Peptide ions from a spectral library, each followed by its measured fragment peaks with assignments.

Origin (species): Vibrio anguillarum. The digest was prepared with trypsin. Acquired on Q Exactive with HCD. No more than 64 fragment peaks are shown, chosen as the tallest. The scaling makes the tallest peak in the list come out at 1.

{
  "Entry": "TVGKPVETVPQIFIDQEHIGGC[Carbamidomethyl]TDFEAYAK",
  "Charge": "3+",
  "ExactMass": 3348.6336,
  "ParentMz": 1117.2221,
  "mass_to_charge": [231.098, 233.165, 235.108, 240.134, 251.150, 258.145, 261.159, 267.108, 277.118, 280.165, 285.192, 295.176, 298.176, 307.177, 312.155, 324.203, 326.171, 330.166, 339.203, 348.156, 365.219, 368.228, 378.141, 381.213, 383.193, 386.240, 395.167, 409.208, 427.219, 452.250, 454.266, 458.276, 480.282, 482.262, 483.292, 486.271, 498.292, 508.278, 510.194, 526.288, 581.293, 582.362, 599.355, 693.395, 711.405, 714.381, 728.361, 734.828, 812.454, 838.306, 893.505, 911.520, 1010.539, 1108.546, 1161.493, 1218.511, 1220.066, 1221.616, 1222.618, 1331.593, 1468.647, 1483.213, 1841.784, 2440.124],
  "relInt": [0.04, 0.05, 0.14, 0.04, 0.09, 0.22, 0.05, 0.04, 0.13, 0.11, 0.16, 0.05, 0.11, 0.04, 0.18, 0.24, 1.00, 0.05, 0.43, 0.04, 0.04, 0.05, 0.04, 0.28, 0.12, 0.23, 0.04, 0.69, 0.70, 0.54, 0.12, 0.09, 0.12, 0.05, 0.10, 0.22, 0.18, 0.51, 0.04, 0.33, 0.11, 0.03, 0.10, 0.04, 0.13, 0.10, 0.19, 0.03, 0.03, 0.03, 0.04, 0.23, 0.03, 0.09, 0.10, 0.37, 0.16, 0.05, 0.06, 0.09, 0.14, 0.04, 0.03, 0.12],
  "label": ["", "", "", "b3-18", "", "b3", "", "", "", "int TVP-18", "int VGK", "", "int TVP", "", "int VET-18", "", "int PVE", "int VET", "int PQI", "int FEA", "", "b4-18", "", "y3", "", "b4", "int QEH", "", "int PVET", "y4", "int KPVE", "", "", "", "b5", "int PQIF", "", "", "int DQEH", "int PVETV", "y5", "b6", "int PQIFI", "b7-18", "b7", "int PQIFID", "y6", "y13^2", "b8", "", "b9-18", "b9", "", "", "y10", "y11", "y21^2", "", "", "y12", "y13", "", "", ""]
}
Confidence in the match: very strong

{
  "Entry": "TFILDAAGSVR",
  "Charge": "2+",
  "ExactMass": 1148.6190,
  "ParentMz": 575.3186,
  "mass_to_charge": [84.045, 84.081, 86.097, 91.983, 91.986, 101.071, 102.055, 110.072, 115.087, 120.081, 129.102, 136.076, 147.113, 175.119, 176.107, 177.103, 199.181, 201.123, 221.129, 227.176, 229.118, 233.164, 249.123, 257.160, 261.160, 274.187, 342.202, 362.207, 401.214, 418.241, 489.278, 560.315, 565.286, 675.342, 788.427, 901.509],
  "relInt": [0.02, 0.02, 0.44, 0.02, 0.02, 0.06, 0.02, 0.02, 0.01, 0.14, 0.03, 0.04, 0.02, 0.10, 0.03, 0.04, 0.08, 0.01, 1.00, 0.04, 0.01, 0.03, 0.66, 0.01, 0.03, 0.01, 0.02, 0.08, 0.01, 0.07, 0.07, 0.19, 0.02, 0.19, 0.18, 0.10],
  "label": ["", "", "imm. L/I", "", "", "", "", "", "", "imm. F", "", "", "", "y1", "", "", "int IL-28", "int LD-28", "a2", "int IL", "int LD", "int FI-28", "b2", "y2-17", "int FI", "y2", "int ILD", "b3", "y4-17", "y4", "y5", "y6", "", "y7", "y8", "y9"]
}
Confidence in the match: very strong

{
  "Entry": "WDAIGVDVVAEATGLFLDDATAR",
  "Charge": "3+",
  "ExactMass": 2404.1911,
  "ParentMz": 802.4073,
  "mass_to_charge": [167.977, 170.059, 171.113, 173.092, 175.119, 184.061, 187.108, 201.087, 201.123, 202.086, 215.103, 233.165, 233.759, 234.011, 249.123, 261.160, 272.124, 285.087, 300.155, 302.114, 314.172, 328.129, 356.125, 373.150, 376.754, 418.242, 456.246, 464.959, 530.652, 533.268, 576.823, 648.295, 761.382, 856.422, 908.446, 928.004, 1078.547, 1086.999, 1179.604, 1889.252, 1996.858],
  "relInt": [0.09, 0.10, 0.29, 0.27, 0.75, 0.09, 0.21, 0.68, 0.18, 0.16, 0.17, 0.19, 0.10, 0.11, 0.10, 0.20, 0.60, 0.14, 0.21, 0.87, 0.16, 0.17, 0.15, 0.61, 0.11, 1.00, 0.16, 0.15, 0.14, 0.50, 0.16, 0.28, 0.80, 0.20, 0.44, 0.17, 0.18, 0.15, 0.21, 0.17, 0.16],
  "label": ["", "", "int IG", "int AT", "y1", "", "int VD-28", "int AE", "", "", "int VD", "int LF-28", "", "", "", "int LF", "int GVD", "", "int DAI", "b2", "int VDV", "", "", "b3", "", "y4", "", "", "", "y5", "", "y6", "y7", "b8", "y8", "", "y10", "", "y11", "", ""]
}
Confidence in the match: very strong

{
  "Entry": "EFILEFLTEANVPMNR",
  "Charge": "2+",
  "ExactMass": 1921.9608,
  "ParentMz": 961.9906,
  "mass_to_charge": [136.076, 138.055, 141.102, 147.113, 153.102, 158.092, 159.092, 169.134, 173.129, 175.119, 181.097, 183.149, 185.092, 197.129, 199.072, 199.181, 201.105, 201.123, 211.144, 215.139, 227.175, 229.118, 230.114, 231.097, 231.113, 233.165, 243.134, 249.123, 255.109, 258.109, 259.093, 259.107, 261.160, 272.135, 277.118, 289.162, 331.143, 344.198, 345.180, 356.218, 372.192, 390.202, 406.160, 485.280, 500.230, 503.286, 517.256, 519.253, 537.270, 549.668, 616.325, 632.329, 682.167, 730.370, 801.407, 930.447, 1031.492, 1144.575, 1291.657, 1292.658, 1420.688, 1421.684, 1707.328, 1844.593],
  "relInt": [0.32, 0.16, 0.04, 0.05, 0.05, 0.04, 0.17, 0.05, 0.04, 0.35, 0.04, 0.04, 0.04, 0.07, 0.04, 0.07, 0.04, 0.04, 0.04, 0.05, 0.06, 0.04, 0.11, 0.04, 0.15, 0.06, 0.25, 0.47, 0.04, 0.04, 0.04, 0.12, 0.06, 0.06, 0.83, 0.05, 0.07, 0.07, 0.04, 0.05, 0.23, 0.47, 0.06, 0.04, 0.15, 0.13, 1.00, 0.04, 0.04, 0.04, 0.04, 0.04, 0.04, 0.06, 0.25, 0.17, 0.13, 0.11, 0.04, 0.04, 0.04, 0.04, 0.05, 0.04],
  "label": ["", "", "", "", "", "y1-17", "", "int VP-28", "", "y1", "", "", "", "int VP", "", "int IL-28", "", "", "", "int LT", "int IL", "", "", "int TE", "", "int FI-28", "int LE", "a2", "", "", "", "b2-18", "int FI", "y2-17", "b2", "y2", "", "", "", "int ILE", "b3-18", "b3", "", "b4-18", "y4-17", "b4", "y4", "", "", "", "y5", "b5", "", "y6", "y7", "y8", "y9", "y10", "y11", "y11+i", "y12", "y12+i", "", ""]
}
Confidence in the match: very strong